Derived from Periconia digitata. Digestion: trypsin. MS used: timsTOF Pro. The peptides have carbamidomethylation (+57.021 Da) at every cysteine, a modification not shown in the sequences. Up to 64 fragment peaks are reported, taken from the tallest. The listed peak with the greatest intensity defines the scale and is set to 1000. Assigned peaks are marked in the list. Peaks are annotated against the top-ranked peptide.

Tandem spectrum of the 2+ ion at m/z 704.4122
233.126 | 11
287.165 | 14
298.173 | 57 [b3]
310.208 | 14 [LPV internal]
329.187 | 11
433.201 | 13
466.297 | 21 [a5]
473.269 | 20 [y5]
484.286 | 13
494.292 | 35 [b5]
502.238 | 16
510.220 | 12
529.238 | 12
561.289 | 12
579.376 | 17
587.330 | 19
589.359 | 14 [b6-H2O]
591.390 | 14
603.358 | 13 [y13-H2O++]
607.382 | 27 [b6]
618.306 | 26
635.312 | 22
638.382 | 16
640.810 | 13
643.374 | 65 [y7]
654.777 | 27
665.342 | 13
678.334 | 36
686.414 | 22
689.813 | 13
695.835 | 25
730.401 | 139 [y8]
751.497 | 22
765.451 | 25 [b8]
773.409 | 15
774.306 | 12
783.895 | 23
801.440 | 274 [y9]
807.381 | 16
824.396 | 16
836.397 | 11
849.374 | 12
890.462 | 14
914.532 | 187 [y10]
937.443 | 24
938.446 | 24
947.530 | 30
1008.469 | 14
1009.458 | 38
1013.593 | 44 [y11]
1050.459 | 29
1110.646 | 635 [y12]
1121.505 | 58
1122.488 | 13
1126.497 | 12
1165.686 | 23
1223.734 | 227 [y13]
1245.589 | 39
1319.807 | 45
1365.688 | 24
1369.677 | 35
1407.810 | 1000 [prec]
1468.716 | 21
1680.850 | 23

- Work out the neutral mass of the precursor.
  In daltons, 1406.810, from (m/z − 1.00728) × 2.

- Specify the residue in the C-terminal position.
  K (lysine).

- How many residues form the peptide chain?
  Residues: 15.

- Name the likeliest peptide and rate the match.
  SPLPVLASGLPTGAK, confident

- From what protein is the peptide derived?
  Leukotriene A(4) hydrolase (PDIGIT_LOCUS10203, A0A9W4UJG7), residues 275 to 289.

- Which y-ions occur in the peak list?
  y5, y7, y8, y9, y10, y11, y12 and y13.

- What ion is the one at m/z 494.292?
  m/z: 494.292 | Ion: b5 | Description: the first 5 residues (SPLPV), charge 1+